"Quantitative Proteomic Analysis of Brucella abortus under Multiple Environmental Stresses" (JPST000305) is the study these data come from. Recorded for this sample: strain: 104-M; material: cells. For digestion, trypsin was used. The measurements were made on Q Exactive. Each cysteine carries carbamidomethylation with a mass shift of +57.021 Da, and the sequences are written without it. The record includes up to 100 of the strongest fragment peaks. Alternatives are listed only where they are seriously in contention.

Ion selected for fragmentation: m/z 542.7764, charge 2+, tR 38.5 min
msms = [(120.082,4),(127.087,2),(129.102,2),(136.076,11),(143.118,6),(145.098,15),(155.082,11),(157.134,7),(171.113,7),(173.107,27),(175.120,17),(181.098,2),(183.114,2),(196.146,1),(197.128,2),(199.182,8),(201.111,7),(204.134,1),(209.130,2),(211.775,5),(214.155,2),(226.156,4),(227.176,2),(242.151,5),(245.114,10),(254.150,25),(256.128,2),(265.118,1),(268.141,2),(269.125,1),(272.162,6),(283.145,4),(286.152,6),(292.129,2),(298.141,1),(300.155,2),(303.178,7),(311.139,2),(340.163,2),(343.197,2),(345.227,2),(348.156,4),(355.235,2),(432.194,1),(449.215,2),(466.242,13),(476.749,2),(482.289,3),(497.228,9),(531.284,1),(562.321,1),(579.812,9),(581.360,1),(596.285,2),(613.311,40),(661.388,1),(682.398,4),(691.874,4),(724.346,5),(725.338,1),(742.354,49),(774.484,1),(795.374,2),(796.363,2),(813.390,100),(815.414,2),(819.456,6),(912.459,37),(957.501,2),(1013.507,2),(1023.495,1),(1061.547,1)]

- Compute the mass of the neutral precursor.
  1083.538 Da. Working: subtract the proton mass 1.00728 from the m/z, then multiply by 2.

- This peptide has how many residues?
  The peptide is 9 residues long.

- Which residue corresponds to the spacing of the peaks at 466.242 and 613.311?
  The residue matching the gap of 147.069 is phenylalanine (F), residue mass 147.068.

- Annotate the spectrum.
  - 175.120: y1 +R
- 303.178: y2 +Q
- 466.242: y3 +Y
- 613.311: y4 +F
- 742.354: y5 +E
- 813.390: y6 +A
- 912.459: y7 +V
- 1013.507: y8 +T
- 272.162: b3 +ATV
- 343.197: b4 +A
- 286.152: y2-NH3
- 449.215: y3-NH3
- 596.285: y4-NH3
- 724.346: y5-H2O
- 795.374: y6-H2O
- 796.363: y6-NH3
- 155.082: b2-H2O
- 254.150: b3-H2O
- 145.098: a2
- 143.118: VA-CO internal
- 171.113: VA internal
- 283.145: FY-CO internal
- 292.129: YQ internal
- 300.155: VAE internal
- 311.139: FY internal
- 348.156: AEF internal
- 120.082: immonium F
- 136.076: immonium Y

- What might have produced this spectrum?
  ATVAEFYQR, 99%

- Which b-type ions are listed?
  b3 and b4.

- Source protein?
  Cobaltochelatase subunit CobS (BruAb1_1997, Q57AN5), residues 304 to 312.